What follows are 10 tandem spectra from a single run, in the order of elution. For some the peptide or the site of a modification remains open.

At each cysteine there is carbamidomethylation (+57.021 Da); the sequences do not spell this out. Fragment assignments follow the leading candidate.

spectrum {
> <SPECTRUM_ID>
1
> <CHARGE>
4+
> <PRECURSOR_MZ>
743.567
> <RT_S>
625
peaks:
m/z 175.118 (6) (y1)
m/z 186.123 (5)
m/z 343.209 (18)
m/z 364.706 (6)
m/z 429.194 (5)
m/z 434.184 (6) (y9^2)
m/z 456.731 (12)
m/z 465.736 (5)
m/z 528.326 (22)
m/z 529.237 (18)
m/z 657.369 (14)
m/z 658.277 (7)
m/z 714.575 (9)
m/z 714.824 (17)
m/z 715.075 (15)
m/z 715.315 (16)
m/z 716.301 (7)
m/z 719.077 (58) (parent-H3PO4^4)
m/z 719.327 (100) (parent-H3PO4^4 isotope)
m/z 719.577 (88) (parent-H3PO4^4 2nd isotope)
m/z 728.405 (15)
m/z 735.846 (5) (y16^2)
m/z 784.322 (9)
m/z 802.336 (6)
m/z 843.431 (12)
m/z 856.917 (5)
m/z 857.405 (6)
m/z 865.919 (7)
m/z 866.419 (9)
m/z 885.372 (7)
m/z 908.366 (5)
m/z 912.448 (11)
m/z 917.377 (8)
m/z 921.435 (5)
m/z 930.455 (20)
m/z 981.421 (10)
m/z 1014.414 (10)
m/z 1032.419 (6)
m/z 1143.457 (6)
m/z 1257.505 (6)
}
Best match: QQACS[+79.9663]RRGTESCAAVGHPAAGSS[+79.9663]PAAAR (0.10); alternatively QQACSRRGTES[+79.9663]CAAVGHPAAGSS[+79.9663]PAAAR (0.10); alternatively QQACSRRGTESCAAVGHPAAGS[+79.9663]S[+79.9663]PAAAR (0.10); alternatively QQACSRRGT[+79.9663]ESCAAVGHPAAGSS[+79.9663]PAAAR (0.05)
Same sequence; the site is what is uncertain.

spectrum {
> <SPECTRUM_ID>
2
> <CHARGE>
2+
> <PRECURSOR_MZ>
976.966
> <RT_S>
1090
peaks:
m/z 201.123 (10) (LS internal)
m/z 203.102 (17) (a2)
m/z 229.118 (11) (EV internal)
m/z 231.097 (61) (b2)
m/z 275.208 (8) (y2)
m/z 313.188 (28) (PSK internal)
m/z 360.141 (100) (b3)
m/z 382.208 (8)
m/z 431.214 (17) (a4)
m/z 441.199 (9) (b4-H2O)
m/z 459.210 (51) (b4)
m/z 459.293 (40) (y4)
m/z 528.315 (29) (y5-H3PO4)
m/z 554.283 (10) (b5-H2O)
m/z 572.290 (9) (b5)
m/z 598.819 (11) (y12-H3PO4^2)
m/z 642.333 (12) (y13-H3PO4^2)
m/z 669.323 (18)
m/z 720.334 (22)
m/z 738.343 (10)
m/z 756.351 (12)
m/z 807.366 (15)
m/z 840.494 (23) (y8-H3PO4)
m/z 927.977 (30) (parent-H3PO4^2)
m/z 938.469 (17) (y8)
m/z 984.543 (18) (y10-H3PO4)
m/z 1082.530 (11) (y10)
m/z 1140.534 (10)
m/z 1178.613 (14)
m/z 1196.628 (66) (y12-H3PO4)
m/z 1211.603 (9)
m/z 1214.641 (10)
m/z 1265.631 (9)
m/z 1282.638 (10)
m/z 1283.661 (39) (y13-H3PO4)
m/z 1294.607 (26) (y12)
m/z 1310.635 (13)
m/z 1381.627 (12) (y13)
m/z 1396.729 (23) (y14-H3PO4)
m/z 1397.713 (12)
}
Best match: TEEVLSPDGSPSKS[+79.9663]PSKK (0.95)

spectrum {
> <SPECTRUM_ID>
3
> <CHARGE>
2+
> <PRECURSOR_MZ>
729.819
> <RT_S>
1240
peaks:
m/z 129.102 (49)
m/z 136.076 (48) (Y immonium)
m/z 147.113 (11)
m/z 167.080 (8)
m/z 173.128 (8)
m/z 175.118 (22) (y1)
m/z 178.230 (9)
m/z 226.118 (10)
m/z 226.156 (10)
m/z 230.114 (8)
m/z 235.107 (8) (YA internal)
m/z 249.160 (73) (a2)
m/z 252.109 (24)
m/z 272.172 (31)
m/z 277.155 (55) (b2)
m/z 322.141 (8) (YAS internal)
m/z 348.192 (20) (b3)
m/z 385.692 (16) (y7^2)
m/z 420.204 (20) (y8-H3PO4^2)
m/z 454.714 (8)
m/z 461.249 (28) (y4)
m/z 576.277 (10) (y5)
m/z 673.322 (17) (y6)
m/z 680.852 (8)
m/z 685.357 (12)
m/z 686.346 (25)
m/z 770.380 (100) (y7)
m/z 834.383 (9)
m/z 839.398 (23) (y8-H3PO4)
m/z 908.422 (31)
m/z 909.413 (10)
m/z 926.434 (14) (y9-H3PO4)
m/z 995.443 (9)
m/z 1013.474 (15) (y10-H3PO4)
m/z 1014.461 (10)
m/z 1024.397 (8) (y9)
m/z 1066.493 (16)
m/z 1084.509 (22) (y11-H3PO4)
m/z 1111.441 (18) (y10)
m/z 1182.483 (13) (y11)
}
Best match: IYASSS[+79.9663]PPDTGQR (0.99)

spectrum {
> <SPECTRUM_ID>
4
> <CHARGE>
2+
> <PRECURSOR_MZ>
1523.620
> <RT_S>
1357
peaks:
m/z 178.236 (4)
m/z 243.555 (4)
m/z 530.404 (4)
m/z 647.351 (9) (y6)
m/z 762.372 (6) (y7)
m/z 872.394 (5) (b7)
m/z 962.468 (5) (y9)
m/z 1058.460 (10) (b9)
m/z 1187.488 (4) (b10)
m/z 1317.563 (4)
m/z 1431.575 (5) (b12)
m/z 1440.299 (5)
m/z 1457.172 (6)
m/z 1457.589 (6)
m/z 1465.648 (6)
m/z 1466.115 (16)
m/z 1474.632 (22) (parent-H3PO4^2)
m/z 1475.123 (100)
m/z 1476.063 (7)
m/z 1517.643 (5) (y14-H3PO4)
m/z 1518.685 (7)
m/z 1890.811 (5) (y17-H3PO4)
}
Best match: KVEEEQEADEEDVS[+79.9663]EEEAEDREGASK (0.90)

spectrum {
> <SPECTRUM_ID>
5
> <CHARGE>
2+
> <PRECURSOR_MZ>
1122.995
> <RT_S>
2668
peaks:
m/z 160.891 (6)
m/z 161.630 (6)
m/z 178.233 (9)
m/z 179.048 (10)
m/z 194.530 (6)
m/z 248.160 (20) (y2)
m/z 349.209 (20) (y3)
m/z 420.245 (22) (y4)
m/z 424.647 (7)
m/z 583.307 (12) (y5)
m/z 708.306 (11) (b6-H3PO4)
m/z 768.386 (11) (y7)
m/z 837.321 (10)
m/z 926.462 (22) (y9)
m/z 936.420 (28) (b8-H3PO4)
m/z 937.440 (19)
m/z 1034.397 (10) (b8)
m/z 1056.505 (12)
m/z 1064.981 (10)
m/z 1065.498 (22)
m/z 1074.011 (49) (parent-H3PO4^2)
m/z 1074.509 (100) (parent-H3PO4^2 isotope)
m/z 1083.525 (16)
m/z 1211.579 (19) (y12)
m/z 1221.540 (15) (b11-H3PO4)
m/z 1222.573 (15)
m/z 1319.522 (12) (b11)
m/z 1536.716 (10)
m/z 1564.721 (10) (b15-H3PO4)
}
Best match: YTMSRS[+79.9663]LDGEVGTGQYATTK (0.45); alternatively YTMS[+79.9663]RSLDGEVGTGQYATTK (0.30); alternatively YT[+79.9663]MSRSLDGEVGTGQYATTK (0.15)
Same sequence; the site is what is uncertain.

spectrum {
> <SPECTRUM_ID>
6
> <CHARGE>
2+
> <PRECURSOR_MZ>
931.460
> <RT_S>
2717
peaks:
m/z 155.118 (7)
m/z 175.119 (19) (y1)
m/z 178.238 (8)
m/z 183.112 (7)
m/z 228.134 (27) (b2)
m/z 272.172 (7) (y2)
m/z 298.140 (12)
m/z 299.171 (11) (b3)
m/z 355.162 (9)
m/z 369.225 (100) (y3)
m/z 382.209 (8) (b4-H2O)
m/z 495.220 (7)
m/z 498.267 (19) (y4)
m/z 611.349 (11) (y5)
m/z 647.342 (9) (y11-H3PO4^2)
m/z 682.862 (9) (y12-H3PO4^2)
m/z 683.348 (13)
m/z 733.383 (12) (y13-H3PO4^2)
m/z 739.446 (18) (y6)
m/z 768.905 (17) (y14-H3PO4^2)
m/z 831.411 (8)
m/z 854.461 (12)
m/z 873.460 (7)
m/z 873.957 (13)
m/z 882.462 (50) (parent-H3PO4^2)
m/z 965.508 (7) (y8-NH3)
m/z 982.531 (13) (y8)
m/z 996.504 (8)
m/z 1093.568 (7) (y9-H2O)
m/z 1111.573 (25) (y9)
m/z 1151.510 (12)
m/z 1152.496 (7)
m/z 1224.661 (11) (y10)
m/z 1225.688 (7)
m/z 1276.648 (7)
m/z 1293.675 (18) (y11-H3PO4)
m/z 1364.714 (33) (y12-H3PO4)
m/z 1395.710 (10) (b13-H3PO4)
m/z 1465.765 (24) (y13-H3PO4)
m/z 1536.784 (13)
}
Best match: LNATAS[+79.9663]LEQDKIEPPR (0.99)

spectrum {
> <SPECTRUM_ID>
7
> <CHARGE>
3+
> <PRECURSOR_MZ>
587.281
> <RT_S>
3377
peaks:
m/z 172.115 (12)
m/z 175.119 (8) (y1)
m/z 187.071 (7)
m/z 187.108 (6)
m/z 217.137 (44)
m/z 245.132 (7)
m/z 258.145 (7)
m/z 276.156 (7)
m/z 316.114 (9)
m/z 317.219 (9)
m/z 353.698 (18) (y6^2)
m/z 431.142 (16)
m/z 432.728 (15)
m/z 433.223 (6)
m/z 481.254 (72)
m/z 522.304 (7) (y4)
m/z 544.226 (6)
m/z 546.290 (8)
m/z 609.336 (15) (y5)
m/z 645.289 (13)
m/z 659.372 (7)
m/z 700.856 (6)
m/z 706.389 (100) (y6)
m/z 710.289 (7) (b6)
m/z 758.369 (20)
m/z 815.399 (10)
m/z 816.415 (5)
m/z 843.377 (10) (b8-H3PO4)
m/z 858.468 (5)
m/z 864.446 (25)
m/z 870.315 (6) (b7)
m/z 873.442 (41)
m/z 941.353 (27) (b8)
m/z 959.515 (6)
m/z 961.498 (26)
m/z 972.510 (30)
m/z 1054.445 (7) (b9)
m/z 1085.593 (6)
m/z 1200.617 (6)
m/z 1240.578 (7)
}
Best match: SRS[+79.9663]IGECALPSAYIR (0.65); alternatively S[+79.9663]RSIGECALPSAYIR (0.35)
Same sequence; the site is what is uncertain.
Another precursor seems to contribute: MLDAEDIVGTARPDEK (3+), giving b2 245.132, y2 276.156, y8 873.442, y9 972.510, y10 1085.593, y11 1200.617

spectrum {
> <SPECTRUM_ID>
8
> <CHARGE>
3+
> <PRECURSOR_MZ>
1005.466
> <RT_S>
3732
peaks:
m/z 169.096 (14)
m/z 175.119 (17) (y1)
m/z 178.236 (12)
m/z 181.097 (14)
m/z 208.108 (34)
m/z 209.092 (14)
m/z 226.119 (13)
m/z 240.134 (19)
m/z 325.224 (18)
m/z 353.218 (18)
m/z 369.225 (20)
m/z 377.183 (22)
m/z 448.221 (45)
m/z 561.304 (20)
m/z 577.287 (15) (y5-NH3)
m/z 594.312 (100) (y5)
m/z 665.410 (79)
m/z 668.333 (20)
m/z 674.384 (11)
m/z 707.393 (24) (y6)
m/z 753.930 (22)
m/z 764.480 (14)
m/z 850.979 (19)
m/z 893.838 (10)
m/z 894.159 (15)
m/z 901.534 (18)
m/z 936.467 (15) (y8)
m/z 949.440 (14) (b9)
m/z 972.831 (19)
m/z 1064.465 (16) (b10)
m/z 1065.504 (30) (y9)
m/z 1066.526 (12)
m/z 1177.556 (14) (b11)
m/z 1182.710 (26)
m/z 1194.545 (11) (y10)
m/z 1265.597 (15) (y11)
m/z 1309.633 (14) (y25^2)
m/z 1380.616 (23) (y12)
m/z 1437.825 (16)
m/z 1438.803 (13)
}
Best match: KST[+79.9663]PPSSAIDIDATGLDAEENDIPANHR (0.40); alternatively KS[+79.9663]TPPSSAIDIDATGLDAEENDIPANHR (0.25); alternatively KSTPPSS[+79.9663]AIDIDATGLDAEENDIPANHR (0.10); alternatively KSTPPS[+79.9663]SAIDIDATGLDAEENDIPANHR (0.10)
Same sequence; the site is what is uncertain.

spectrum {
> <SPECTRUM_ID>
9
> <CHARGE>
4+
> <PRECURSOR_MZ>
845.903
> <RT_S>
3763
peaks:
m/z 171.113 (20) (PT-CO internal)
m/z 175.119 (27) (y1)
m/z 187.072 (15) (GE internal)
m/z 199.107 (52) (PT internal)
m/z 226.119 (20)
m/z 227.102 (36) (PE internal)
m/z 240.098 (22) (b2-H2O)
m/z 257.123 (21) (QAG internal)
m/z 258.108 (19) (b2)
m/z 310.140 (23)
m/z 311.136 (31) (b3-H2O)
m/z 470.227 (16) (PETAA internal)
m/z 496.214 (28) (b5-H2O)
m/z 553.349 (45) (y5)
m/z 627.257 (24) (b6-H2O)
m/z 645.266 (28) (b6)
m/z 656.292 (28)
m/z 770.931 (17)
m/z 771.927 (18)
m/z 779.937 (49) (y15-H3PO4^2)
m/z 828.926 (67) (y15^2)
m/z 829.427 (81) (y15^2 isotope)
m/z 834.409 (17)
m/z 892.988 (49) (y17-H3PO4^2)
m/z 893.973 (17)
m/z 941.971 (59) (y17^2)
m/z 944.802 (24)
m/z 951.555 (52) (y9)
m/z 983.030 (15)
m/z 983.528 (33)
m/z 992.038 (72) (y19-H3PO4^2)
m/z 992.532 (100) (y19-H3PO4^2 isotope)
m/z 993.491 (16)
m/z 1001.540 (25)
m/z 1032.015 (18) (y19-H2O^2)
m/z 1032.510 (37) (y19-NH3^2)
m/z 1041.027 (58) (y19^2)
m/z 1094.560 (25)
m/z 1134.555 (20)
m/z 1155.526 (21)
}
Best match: EQAGQMPETAAGEPTPEPPRTSS[+79.9663]PTSLPPLAR (0.60); alternatively EQAGQMPETAAGEPTPEPPRTS[+79.9663]SPTSLPPLAR (0.15); alternatively EQAGQMPETAAGEPTPEPPRT[+79.9663]SSPTSLPPLAR (0.10)
Same sequence; the site is what is uncertain.

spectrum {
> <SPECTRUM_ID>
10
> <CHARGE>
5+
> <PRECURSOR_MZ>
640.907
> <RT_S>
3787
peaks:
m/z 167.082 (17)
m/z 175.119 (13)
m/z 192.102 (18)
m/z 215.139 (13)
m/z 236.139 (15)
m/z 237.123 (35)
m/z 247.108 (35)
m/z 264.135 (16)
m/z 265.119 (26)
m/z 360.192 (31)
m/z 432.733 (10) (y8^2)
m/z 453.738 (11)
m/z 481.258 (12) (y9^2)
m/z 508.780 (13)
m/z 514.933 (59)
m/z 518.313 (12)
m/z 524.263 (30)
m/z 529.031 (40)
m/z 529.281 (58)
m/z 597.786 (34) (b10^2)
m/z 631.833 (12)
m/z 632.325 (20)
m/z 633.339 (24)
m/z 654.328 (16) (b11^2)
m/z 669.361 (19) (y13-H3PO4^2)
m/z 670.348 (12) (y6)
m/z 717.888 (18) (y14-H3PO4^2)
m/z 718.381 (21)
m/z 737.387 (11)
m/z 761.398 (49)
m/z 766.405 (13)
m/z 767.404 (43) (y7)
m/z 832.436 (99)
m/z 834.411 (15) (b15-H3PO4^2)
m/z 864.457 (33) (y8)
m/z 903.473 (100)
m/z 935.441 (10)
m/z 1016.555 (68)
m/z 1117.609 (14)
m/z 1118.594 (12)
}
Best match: VKEVHDELEDLPS[+79.9663]PPPPLS[+79.9663]PPPTTSPHK (0.90)
Another precursor seems to contribute: YTLAAQDLVMR (2+), giving y1 175.119, b2 265.119, y4 518.313, y5 633.339, y6 761.398, y7 832.436, y8 903.473, y9 1016.555, y10 1117.609

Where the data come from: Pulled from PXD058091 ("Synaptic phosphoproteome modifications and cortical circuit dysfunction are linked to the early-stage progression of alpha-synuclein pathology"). Taxon: Mus musculus. The peptides come from proteins digested with trypsin. The peptide ions were fragmented by HCD; the mass spectrometer was Orbitrap Fusion Lumos.